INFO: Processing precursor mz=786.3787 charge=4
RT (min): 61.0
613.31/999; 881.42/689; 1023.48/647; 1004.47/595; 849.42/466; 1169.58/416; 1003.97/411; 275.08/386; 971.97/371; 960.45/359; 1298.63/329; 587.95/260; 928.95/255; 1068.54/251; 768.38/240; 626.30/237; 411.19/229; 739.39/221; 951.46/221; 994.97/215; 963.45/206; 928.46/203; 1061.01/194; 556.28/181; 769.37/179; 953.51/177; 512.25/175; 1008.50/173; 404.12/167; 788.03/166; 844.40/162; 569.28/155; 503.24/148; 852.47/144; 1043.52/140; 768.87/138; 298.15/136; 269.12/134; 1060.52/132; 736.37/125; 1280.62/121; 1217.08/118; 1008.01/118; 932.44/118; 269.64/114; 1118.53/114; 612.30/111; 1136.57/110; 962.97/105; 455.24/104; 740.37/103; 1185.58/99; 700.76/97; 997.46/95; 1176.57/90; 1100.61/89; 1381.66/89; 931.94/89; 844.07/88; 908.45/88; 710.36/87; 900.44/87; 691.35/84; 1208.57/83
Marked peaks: y12++ at 768.38 | y14++ +PE at 881.42 | y14+++ at 587.95 | y15++ +T at 931.94 | y16++ +G at 960.45 | y17++ +S at 1003.97 | y18++ +I at 1060.52 | y21++ +PTD at 1217.08 | y22+++ +P at 844.07 | b4 at 455.24 | b5 +T at 556.28 | b6 +G at 613.31 | b7 +P at 710.36 | b10 +PTD at 1023.48 | b10++ at 512.25 | b11 +I at 1136.57 | b12++ +S at 612.30 | b13 +G at 1280.62 | b14 +T at 1381.66 | b14++ at 691.35 | y10-NH3 at 1298.63 | y12-CH4SO++ at 736.37 | y14-CH4SO++ at 849.42 | y16-CH4SO++ at 928.46 | y17-CH4SO++ at 971.97 | y17-H2O++ at 994.97 | y21-NH3++ at 1208.57 | b5-H2O++ at 269.64 | b6-H2O++ at 298.15 | b10-H2O++ at 503.24 | internal PPTD at 411.19 | y22+++ 13C at 844.40 | y16-CH4SO++ 13C at 928.95 | y15++ 13C at 932.44 | y17++ 13C at 1004.47 | y18++ 13C at 1061.01
Candidate peptides: {"RSPNTGPPTDISGTPEGYYM[+15.9949]FIETSRPR": 0.90}
Modifications: oxidation on M20
Precursor error: +1.0 ppm
Share of listed intensity explained: 66%
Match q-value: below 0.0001
Observed mass: 3141.486 Da
Order not fixed by the main ion series: R1-N4, P8-D10, P15-E16, G17-R28

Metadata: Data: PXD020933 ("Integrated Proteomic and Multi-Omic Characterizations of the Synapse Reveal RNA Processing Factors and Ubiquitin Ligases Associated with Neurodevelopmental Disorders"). Species listed for the study: Homo sapiens and Mus musculus. Recorded for this sample: strain: hiPSC-derived induced neurons; material: induced neurons; time: 3 weeks; extract: postsynaptic density fraction. Digestion protease: trypsin. Measured on Q Exactive (HCD).